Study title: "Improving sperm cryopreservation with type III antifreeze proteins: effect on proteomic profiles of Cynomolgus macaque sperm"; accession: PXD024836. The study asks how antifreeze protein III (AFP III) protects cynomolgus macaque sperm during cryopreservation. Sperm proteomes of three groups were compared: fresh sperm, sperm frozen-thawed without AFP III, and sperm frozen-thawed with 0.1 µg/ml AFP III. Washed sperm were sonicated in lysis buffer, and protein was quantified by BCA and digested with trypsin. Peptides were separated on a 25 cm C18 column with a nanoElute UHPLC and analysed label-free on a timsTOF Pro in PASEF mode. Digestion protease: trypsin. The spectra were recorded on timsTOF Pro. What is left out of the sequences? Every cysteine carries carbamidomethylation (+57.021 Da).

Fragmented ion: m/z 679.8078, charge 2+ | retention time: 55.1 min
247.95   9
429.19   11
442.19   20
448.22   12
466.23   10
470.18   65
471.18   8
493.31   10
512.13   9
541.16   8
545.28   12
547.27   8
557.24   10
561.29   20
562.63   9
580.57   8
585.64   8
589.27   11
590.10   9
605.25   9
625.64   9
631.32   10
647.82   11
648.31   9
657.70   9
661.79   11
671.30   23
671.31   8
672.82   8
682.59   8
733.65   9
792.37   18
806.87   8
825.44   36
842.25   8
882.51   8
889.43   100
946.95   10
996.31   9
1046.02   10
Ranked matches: unassigned